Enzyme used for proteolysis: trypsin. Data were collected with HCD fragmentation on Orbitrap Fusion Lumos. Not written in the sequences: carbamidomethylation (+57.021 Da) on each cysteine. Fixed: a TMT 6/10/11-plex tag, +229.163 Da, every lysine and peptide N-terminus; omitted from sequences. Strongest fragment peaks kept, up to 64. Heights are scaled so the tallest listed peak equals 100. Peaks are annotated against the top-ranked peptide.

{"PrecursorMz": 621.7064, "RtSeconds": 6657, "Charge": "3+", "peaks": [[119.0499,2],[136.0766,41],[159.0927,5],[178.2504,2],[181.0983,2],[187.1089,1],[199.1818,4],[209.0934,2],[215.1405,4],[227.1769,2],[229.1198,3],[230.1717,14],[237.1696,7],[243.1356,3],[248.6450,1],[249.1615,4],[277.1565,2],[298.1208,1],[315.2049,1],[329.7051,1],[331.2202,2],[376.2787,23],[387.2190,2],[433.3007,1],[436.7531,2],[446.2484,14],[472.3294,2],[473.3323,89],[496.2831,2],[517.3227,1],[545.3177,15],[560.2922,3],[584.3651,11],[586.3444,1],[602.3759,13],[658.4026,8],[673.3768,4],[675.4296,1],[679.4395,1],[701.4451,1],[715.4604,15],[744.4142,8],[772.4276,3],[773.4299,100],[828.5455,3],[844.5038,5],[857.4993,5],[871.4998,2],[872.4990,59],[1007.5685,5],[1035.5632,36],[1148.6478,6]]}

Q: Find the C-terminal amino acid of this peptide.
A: Residue: lysine (K).

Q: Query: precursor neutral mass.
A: Result 1862.097 Da; calc: (m/z − 1.00728) × 3.

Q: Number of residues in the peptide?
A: 12 residues long.

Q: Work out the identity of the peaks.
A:
ion	m/z
immonium Y	136.08
int. II-CO	199.18
int. IE-CO	215.14
int. II	227.18
int. LD	229.12
cleaved tag	230.17
y2^2	237.17
int. IE	243.14
int. YI-CO	249.16
int. YI	277.16
b1	331.22
y1	376.28
b2	446.25
y2	473.33
a3	517.32
b3	545.32
y3-H2O	584.37
y3	602.38
b4	658.40
y4	715.46
b5	773.43
y5	828.55
a6	844.50
b6	872.50
a7	1007.57
b7	1035.56
b8	1148.65

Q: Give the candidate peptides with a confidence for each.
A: TDVLDVYIIEPK
Probability correct: 99%
Close rivals: none in contention

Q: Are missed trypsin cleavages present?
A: No missed cleavages.

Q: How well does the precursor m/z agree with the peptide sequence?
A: Calculation gives m/z 621.7008, hence an error of +9.0 ppm.

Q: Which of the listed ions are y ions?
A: y1, y2, y3, y4 and y5.